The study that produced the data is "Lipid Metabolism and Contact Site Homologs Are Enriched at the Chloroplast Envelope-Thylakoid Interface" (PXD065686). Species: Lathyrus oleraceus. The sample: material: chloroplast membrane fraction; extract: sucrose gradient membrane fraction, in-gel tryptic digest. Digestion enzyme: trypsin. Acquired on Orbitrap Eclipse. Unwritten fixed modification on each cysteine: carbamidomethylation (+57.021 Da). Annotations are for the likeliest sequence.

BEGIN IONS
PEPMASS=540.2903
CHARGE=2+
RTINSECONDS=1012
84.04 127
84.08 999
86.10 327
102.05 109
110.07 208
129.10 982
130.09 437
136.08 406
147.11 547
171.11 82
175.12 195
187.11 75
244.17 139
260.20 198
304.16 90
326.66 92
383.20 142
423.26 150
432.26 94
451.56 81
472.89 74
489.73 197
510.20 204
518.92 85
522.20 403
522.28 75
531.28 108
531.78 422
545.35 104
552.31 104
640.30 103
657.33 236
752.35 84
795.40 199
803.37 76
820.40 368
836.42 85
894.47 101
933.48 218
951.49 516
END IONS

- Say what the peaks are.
  147.11 = y1 | 260.20 = y2 | 423.26 = y3 | 552.31 = y4 | 795.40 = y6 | 894.47 = y7 | 951.49 = y8 | 657.33 = b6 | 820.40 = b7 | 933.48 = b8 | 129.10 = y1-H2O | 130.09 = y1-NH3 | 640.30 = b6-NH3 | 803.37 = b7-NH3 | 531.28 = p-H2O++ | 531.78 = p-NH3++ | 84.04 = immonium E-H2O | 84.08 = immonium K-NH3 | 86.10 = immonium L/I | 102.05 = immonium E | 136.08 = immonium Y

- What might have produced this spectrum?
  KGVNEEYLK
Probability correct: 99%